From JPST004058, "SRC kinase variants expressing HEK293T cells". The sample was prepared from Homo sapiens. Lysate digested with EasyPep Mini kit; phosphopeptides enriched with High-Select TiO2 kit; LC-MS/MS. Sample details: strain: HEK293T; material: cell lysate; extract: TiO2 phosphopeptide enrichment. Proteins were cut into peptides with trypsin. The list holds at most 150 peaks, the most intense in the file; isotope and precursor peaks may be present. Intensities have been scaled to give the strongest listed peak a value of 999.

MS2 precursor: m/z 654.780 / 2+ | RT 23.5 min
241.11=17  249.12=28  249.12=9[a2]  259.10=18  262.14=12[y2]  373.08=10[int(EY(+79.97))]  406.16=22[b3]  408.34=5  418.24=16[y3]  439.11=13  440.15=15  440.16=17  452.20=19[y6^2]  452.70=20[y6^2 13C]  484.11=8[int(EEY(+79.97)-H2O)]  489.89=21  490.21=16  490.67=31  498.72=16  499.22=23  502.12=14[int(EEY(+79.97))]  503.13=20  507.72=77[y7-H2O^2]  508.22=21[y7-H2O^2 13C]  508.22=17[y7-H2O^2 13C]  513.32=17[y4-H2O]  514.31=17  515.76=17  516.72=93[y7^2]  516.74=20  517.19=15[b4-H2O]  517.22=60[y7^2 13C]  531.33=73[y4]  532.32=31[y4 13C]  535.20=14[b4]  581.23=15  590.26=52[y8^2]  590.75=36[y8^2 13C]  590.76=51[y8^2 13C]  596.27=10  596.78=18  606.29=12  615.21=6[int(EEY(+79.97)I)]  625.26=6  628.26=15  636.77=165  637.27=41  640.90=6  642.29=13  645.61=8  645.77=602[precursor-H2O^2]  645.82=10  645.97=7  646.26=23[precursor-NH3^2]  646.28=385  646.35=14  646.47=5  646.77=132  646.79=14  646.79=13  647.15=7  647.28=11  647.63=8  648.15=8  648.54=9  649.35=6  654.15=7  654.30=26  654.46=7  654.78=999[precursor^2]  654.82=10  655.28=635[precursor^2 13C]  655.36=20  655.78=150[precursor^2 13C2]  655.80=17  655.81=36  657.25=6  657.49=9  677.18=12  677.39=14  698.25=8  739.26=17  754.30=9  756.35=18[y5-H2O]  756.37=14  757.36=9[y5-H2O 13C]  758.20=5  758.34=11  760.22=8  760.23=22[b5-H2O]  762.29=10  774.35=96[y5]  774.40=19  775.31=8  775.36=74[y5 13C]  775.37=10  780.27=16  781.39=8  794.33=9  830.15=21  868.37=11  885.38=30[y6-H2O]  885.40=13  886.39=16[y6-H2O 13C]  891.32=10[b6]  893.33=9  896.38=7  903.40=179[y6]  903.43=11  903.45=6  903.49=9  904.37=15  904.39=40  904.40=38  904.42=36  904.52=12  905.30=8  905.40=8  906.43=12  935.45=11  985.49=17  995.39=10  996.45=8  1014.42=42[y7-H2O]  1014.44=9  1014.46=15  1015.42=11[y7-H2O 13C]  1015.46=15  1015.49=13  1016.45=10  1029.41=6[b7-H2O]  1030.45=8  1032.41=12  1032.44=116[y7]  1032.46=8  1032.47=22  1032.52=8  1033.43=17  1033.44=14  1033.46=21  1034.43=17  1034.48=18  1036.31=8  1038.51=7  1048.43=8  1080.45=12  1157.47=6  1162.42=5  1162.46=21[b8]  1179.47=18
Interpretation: EFEEY(+79.97)IRDK
Reliability: 0.99
Not ruled out: none close
Calculated monoisotopic mass: 1307.5435 Da
Intensity explained: 64%
Bond coverage: 8 of 8
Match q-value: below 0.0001
From protein: Transcription elongation regulator 1 (TCERG1, O14776)
Location: 1003-1011
Organism: Homo sapiens